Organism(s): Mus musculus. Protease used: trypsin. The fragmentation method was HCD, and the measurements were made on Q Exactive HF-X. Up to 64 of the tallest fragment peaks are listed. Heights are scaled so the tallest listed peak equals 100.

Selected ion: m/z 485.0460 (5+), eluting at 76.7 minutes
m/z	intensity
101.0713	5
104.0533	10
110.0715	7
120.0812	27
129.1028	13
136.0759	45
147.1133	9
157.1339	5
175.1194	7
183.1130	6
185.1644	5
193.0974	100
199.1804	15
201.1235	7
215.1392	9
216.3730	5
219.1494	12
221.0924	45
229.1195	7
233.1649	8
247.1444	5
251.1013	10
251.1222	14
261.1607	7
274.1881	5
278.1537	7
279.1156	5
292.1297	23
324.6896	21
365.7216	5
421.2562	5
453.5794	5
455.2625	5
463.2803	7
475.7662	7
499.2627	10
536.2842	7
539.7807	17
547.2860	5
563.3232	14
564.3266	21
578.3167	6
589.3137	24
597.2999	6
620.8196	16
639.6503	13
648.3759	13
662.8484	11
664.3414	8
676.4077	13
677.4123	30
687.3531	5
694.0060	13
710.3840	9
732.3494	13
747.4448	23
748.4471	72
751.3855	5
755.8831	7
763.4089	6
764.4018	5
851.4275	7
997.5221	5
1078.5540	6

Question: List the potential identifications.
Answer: LLDYYDKHFTQPHVQDFVR
Estimated confidence: 99%

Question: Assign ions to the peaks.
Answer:
  136.0759 imm. Y
  120.0812 imm. F
  199.1804 a2
  639.6503 y15 3+
  694.0060 y16 3+
  732.3494 y17 3+
  499.2627 y8 2+
  664.3414 y5
  755.8831 y12 2+
  175.1194 y1
  110.0715 imm. H
  536.2842 y4
  763.4089 y6
  274.1881 y2
  687.3531 y11 2+
  101.0713 imm. Q
  997.5221 y8
  421.2562 y3
Likely co-fragmented peptide: GYALTAIMK, charge 2, m/z 484.27; its peaks: y1 147.1133, b2 221.0924, y2 278.1537, b3 292.1297, y5 563.3232, y6 676.4077, y7 747.4448